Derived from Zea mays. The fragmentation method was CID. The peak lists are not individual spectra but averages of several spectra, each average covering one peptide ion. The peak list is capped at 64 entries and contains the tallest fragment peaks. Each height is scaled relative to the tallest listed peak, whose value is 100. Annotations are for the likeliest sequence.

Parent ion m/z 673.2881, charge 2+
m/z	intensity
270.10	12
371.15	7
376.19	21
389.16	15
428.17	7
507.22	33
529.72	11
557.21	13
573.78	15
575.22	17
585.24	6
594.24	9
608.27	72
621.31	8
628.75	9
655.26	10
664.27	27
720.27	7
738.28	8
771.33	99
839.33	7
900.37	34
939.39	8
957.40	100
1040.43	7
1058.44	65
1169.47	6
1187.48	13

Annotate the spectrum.
376.19 [y(3) +SNR], 507.22 [y(4) +M], 608.27 [y(5) +T], 771.33 [y(6) +Y], 900.37 [y(7) +E], 957.40 [y(8) +G], 1058.44 [y(9) +T], 529.72 [y(9)^2], 1187.48 [y(10) +E], 594.24 [y(10)^2], 389.16 [b(4)], 575.22 [b(6) +GE], 738.28 [b(7) +Y], 839.33 [b(8) +T], 939.39 [y(8)-H2O], 1040.43 [y(9)-H2O], 1169.47 [y(10)-H2O], 585.24 [y(10)-H2O^2], 628.75 [y(11)-H2O^2], 270.10 [b(3)-H2O], 371.15 [b(4)-H2O], 428.17 [b(5)-H2O], 557.21 [b(6)-H2O], 720.27 [b(7)-H2O], 664.27 [p-H2O^2]

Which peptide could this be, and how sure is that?
ASETGEYTMSNR (confident)

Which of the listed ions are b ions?
b4, b6, b7 and b8.

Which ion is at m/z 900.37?
Peak m/z 900.37 -> y(7): the last 7 residues (EYTMSNR), charge 1+.